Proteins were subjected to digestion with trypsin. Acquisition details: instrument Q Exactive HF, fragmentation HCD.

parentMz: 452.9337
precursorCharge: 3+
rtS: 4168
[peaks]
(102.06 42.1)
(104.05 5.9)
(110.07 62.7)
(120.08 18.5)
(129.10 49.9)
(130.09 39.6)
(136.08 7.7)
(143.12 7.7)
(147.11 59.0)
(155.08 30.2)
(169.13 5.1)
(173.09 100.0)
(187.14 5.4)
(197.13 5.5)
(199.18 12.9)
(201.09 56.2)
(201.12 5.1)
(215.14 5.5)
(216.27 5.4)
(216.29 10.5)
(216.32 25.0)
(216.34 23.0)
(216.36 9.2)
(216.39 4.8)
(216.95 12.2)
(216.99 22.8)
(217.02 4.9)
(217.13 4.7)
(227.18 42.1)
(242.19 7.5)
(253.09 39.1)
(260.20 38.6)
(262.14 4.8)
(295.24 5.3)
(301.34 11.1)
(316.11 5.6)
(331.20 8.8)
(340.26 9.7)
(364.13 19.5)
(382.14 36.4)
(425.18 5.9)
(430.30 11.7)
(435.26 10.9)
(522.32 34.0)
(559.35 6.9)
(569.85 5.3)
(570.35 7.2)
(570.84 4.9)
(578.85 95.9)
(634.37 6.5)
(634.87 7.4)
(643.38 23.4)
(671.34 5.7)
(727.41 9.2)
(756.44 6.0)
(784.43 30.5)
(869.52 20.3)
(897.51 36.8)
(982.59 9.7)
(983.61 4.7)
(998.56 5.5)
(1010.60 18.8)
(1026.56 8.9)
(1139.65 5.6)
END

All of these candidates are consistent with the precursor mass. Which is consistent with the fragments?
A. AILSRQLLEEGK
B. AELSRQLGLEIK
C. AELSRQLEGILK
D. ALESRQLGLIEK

Choose C, AELSRQLEGILK. b and y ions matched: 2 for A, 7 for B, 9 for C and 4 for D.

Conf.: very high, 99%
What each peak is: 102.06 -> imm E; 129.10 -> y1-H2O; 130.09 -> y1-NH3; 147.11 -> y1; 173.09 -> a2; 187.14 -> y3++; 201.09 -> b2; 242.19 -> y2-H2O; 260.20 -> y2; 430.30 -> y4; 522.32 -> y9++; 559.35 -> y5; 569.85 -> y10-H2O++; 570.35 -> y10-H2O++ isotope; 578.85 -> y10++; 634.37 -> y11-H2O++; 634.87 -> y11-H2O++ isotope; 643.38 -> y11++